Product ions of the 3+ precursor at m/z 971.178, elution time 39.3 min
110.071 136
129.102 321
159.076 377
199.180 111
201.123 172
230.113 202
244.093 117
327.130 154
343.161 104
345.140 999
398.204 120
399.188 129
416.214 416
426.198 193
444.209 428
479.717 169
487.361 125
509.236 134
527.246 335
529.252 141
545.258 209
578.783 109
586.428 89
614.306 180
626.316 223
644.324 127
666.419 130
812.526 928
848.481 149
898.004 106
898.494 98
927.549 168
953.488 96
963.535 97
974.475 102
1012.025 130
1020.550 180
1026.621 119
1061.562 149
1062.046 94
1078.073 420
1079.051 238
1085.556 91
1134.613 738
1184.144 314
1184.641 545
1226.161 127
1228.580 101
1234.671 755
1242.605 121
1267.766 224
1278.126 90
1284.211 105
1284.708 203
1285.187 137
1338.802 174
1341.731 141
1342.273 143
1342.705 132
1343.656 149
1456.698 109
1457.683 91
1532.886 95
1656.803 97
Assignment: TGADVTVLDNMVYGHAGALVDPEVKLVK
ID confidence: 0.99
Cleavages seen: 19 of 27
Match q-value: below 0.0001
Source protein: UDP-glucose 4-epimerase (Amuc_1125, B2UR66)
Annotation: [(487.361, "y4"), (586.428, "y5"), (812.526, "y7"), (927.549, "y8"), (1026.621, "y9"), (1267.766, "y12"), (1338.802, "y13"), (1532.886, "y15"), (848.481, "y16^2"), (898.004, "y17^2"), (963.535, "y18^2"), (1020.550, "y19^2"), (1078.073, "y20^2"), (1134.613, "y21^2"), (1184.144, "y22^2"), (1234.671, "y23^2"), (1284.211, "y24^2"), (1341.731, "y25^2"), (159.076, "b2"), (230.113, "b3"), (345.140, "b4"), (444.209, "b5"), (545.258, "b6"), (644.324, "b7"), (129.102, "y1-18"), (1012.025, "y19-17^2"), (1226.161, "y23-17^2"), (327.130, "b4-18"), (426.198, "b5-18"), (527.246, "b6-18"), (626.316, "b7-18"), (416.214, "a5"), (201.123, "internal VT"), (244.093, "internal GAD"), (343.161, "internal LDN"), (666.419, "internal PEVKLV"), (110.071, "H immonium"), (1184.641, "y22^2 M+1"), (1284.708, "y24^2 M+1")]

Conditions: The sample was obtained from Akkermansia muciniphila ATCC BAA-835. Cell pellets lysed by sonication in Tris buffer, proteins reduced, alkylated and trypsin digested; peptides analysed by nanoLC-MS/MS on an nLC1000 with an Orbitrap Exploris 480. Sample conditions: strain: MucT (ATCC BAA-835); material: cells; medium: basal medium; treatment: vehicle control; time: 21 h. The digest was prepared with trypsin. Data were collected with HCD fragmentation on Orbitrap Exploris 480.